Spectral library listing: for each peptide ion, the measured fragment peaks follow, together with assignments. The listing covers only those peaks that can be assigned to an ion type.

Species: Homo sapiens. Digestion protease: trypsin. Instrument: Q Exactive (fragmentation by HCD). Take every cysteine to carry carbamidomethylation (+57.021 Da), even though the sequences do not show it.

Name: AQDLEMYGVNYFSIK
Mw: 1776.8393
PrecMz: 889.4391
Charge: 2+
m_z: [129.104,136.077,147.114,183.079,200.106,229.120,244.094,298.104,315.133,347.236,357.182,358.165,400.224,428.221,557.260,657.376,771.415,870.477,927.506,1090.566,1221.610,1332.616,1350.658,1463.722,1578.743]
I: [13.3,33.7,16.6,29.2,53.5,22.4,17.4,17.1,100.0,25.0,9.5,25.2,11.7,14.1,12.3,16.9,37.2,12.5,78.4,74.9,60.4,9.1,45.3,15.6,27.3]
ion: ["y1-H2O","immonium Y","y1","b2-NH3","b2","internal-DL","internal-QD","b3-NH3","b3","y3","internal-QDL","internal-DLE","a4","b4","b5","y5","y6","y7","y8","y9","y10","y11-H2O","y11","y12","y13"]
Certainty: 99%

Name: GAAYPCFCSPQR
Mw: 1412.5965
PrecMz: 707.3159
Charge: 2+
m_z: [101.072,120.083,129.068,136.077,175.121,200.106,258.095,487.271,526.233,607.762,647.296,794.369,954.406,1051.458]
I: [9.2,8.8,11.2,49.7,17.5,39.2,7.3,6.7,42.1,6.1,8.1,13.5,15.3,100.0]
ion: ["a2","immonium F","b2","immonium Y","y1","b3","internal-PC","y4","y8++","y9++","y5","y6","y7","y8"]
Certainty: 99%

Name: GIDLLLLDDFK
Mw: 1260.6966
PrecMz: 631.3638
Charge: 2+
m_z: [120.082,143.120,171.115,286.143,294.185,342.204,399.227,524.235,637.325,750.413,1091.615]
I: [38.4,100.0,42.8,70.6,28.3,18.8,28.4,18.1,34.1,50.3,25.4]
ion: ["immonium F","a2","b2","b3","y2","internal-IDL","b4","y4","y5","y6","y9"]
Certainty: 99%

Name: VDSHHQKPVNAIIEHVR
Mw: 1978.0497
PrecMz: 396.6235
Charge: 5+
m_z: [169.135,175.121,197.131,206.130,274.190,327.196,340.127,382.212,383.227,394.224,411.252,514.297,522.277,540.294,574.340,653.381,766.473,837.507,951.559]
I: [27.2,32.1,11.8,16.8,24.8,15.9,15.2,12.9,17.9,11.5,59.4,11.9,19.6,83.2,19.1,100.0,21.2,12.8,21.9]
ion: ["internal-PV-CO","y1","internal-PV","y3++","y2","y5++","internal-DSH","internal-PVNA","y10+++","y3-NH3","y3","y13+++","y4-H2O","y4","y10++","y5","y6","y7","y8"]
Certainty: 99%

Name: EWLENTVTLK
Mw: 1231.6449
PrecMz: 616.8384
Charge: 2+
m_z: [86.097,102.056,129.103,130.088,147.115,201.126,260.201,288.137,298.122,316.133,361.249,460.320,561.371,658.375,675.415,786.439,804.455,917.532]
I: [100.0,15.9,26.9,13.1,33.3,8.5,14.7,26.2,23.8,13.9,22.0,7.5,8.8,7.2,26.5,8.1,40.2,33.8]
ion: ["immonium L/I","a1","y1-H2O","y1-NH3","y1","internal-TV","y2","a2","b2-H2O","b2","y3","y4","y5","y6-NH3","y6","y7-H2O","y7","y8"]
Certainty: 99%